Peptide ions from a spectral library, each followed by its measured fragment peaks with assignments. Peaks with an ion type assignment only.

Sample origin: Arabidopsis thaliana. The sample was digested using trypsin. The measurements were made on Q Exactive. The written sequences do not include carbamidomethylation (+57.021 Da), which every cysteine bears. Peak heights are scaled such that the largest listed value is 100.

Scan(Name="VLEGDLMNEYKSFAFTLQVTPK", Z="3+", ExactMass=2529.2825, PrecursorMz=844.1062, msms={345.212: (11.2, "y3"), 572.344: (7.4, "y5"), 685.426: (4.6, "y6"), 786.481: (5.2, "y7"), 886.961: (12.0, "y15++"), 933.535: (10.7, "y8"), 952.494: (12.4, "y16++"), 1004.571: (20.1, "y9"), 1009.027: (15.9, "y17++"), 1066.547: (7.3, "y18++"), 1095.050: (49.0, "y19++"), 1150.589: (28.4, "y20-H2O++"), 1159.579: (100.0, "y20++"), 1238.686: (31.4, "y11"), 1366.780: (12.2, "y12"), 1529.845: (10.7, "y13")})
Probability: 99%

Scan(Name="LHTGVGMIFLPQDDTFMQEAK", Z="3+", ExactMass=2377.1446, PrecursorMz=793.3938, msms={475.248: (3.2, "y4"), 565.308: (3.1, "b6"), 606.301: (2.7, "y5"), 655.296: (32.3, "y11++"), 678.343: (2.5, "b7-H2O"), 696.351: (17.8, "b7"), 753.357: (5.7, "y6"), 791.435: (5.0, "b8-H2O"), 809.436: (32.2, "b8"), 854.412: (7.6, "y7"), 928.504: (4.3, "a9"), 956.505: (35.4, "b9"), 1069.581: (20.1, "b10"), 1084.464: (28.9, "y9"), 1195.494: (4.8, "y10-NH3"), 1309.576: (100.0, "y11")})
Probability: 99%